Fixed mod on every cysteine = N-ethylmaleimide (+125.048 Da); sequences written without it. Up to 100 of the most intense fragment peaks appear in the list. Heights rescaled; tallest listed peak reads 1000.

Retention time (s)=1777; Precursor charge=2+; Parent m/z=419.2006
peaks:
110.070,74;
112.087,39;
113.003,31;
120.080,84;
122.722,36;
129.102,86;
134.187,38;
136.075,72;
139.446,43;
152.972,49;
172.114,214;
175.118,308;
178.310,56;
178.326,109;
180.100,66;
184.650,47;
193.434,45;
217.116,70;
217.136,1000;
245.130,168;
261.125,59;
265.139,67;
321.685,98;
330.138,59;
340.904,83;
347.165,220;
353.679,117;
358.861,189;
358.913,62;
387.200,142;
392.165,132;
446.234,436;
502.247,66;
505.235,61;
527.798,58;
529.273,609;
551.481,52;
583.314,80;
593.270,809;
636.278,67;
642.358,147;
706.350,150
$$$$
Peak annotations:
ion	m/z
y1	175.118
y3	347.165
y4	446.234
y5	593.270
y6	706.350
y6^2+	353.679
b2	245.130
b3	392.165
y3-NH3	330.138
y5-CH4SO	529.273
y6-CH4SO	642.358
a2	217.136
p-CH4SO^2+	387.200
int(IM[+15.9949])	261.125
imm(R-NH3)	112.087
Likeliest peptide: MIM[+15.9949]VGDR, probability 99%
Modified residues: oxidation on M3 | Molecular formula: C33H60N10O11S2 | Monoisotopic mass: 836.3884 Da | Precursor error: -2.1 ppm | Share of listed intensity explained: 69% | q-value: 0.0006 | Precursor neutral mass: 836.387 Da

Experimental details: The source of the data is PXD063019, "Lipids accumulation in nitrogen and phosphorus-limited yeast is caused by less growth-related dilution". Species listed for the study: Yarrowia lipolytica and Rhodotorula toruloides. Conditions of this sample: strain: IFO0880; material: cells; method: label-free data-dependent acquisition, Orbitrap Fusion Lumos. Proteins were cut into peptides with trypsin. Acquired with HCD fragmentation.